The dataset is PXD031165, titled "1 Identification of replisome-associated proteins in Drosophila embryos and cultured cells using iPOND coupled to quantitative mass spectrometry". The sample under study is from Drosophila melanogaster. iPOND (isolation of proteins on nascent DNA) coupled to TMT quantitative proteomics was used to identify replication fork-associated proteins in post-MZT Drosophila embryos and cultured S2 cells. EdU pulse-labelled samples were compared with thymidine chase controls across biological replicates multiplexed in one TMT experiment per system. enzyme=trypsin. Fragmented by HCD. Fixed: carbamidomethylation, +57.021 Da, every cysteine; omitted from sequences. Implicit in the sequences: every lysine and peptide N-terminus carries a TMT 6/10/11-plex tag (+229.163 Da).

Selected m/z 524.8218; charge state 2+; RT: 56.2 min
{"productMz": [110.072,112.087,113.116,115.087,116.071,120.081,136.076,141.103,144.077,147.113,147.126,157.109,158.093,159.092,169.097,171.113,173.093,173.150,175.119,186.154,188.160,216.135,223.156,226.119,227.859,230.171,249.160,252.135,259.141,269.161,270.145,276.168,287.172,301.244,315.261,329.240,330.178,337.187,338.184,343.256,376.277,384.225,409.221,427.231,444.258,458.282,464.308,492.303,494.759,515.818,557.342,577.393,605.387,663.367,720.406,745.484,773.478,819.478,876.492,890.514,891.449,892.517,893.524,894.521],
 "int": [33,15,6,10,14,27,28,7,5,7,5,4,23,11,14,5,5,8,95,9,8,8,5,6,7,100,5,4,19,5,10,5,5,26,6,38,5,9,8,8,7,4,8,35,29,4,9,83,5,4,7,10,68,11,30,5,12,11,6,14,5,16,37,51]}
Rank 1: VYIPATR [probable, 95%]
Modifications: only the fixed ones; Chemical formula: C46[13C]4H82N11[15N]O12; Monoisotopic mass: 1047.6280 Da; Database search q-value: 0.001; Source protein: DNA polymerase epsilon subunit 2 (PolE2, Q9VRQ7); Position in protein: 507-513; Organism: Drosophila melanogaster; Precursor neutral mass: 1047.629 Da
Fragment ions: 112.09 is imm. R-NH3; 136.08 is imm. Y; 141.10 is int(PA-CO); 157.11 is y_1-H2O+; 158.09 is y_1-NH3+; 169.10 is int(PA); 173.09 is int(AT); 175.12 is y_1+; 230.17 is whole tag; 252.14 is int(PAT-H2O); 259.14 is y_2-NH3+; 270.15 is int(PAT); 276.17 is y_2+; 301.24 is a_1+; 329.24 is b_1+; 330.18 is y_3-NH3+; 427.23 is y_4-NH3+; 444.26 is y_4+; 464.31 is a_2+; 492.30 is b_2+; 515.82 is p-H2O++; 557.34 is y_5+; 577.39 is a_3+; 605.39 is b_3+; 720.41 is y_6+; 745.48 is a_5+; 773.48 is b_5+